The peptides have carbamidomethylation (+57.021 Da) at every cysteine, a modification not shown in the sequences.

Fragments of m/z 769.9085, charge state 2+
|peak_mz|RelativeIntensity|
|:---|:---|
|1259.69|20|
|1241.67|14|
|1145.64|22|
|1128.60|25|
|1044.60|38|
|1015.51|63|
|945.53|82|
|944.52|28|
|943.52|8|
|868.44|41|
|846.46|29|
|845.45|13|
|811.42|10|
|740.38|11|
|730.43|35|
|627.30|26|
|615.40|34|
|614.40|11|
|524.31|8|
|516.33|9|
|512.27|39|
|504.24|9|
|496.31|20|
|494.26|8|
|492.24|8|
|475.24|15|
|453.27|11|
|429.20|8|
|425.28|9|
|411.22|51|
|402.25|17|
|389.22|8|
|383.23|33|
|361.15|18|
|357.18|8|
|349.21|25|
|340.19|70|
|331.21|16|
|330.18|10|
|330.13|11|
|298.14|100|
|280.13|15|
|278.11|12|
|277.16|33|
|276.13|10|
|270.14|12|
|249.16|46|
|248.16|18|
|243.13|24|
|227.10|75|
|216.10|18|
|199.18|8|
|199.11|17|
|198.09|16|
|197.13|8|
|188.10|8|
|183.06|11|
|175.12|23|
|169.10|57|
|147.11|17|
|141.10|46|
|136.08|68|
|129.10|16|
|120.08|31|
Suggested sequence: APELIFGAIDYTTK
Chance of being right: 0.99
Monoisotopic mass: 1537.8028 Da
Precursor error: -0.2 ppm
Residues whose order the peaks leave open: A1-P2
Assigned peaks: 147.11 -> y(1), 248.16 -> y(2), 349.21 -> y(3), 512.27 -> y(4), 627.30 -> y(5), 740.38 -> y(6), 811.42 -> y(7), 868.44 -> y(8), 1015.51 -> y(9), 1128.60 -> y(10), 1241.67 -> y(11), 169.10 -> b(2), 298.14 -> b(3), 411.22 -> b(4), 524.31 -> b(5), 129.10 -> y(1)-H2O, 494.26 -> y(4)-H2O, 280.13 -> b(3)-H2O, 141.10 -> a(2), 270.14 -> a(3), 383.23 -> a(4), 496.31 -> a(5), 199.11 -> internal PE-CO, 227.10 -> internal PE, 243.13 -> internal EL, 276.13 -> internal FGA, 340.19 -> internal PEL, 357.18 -> internal GAID, 389.22 -> internal IFGA, 453.27 -> internal PELI, 120.08 -> imm. F, 136.08 -> imm. Y

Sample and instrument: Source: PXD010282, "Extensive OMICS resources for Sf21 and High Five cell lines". Species in the dataset: Spodoptera frugiperda and Trichoplusia ni. Sample details: strain: Sf21; material: cells; extract: tryptic peptides, high pH reversed-phase prefractionated; method: MaxQuant Andromeda peak list, HCD FTMS. For digestion, trypsin was used. Multiply charged fragments may be listed at their singly charged m/z, since the data were charge-deconvoluted.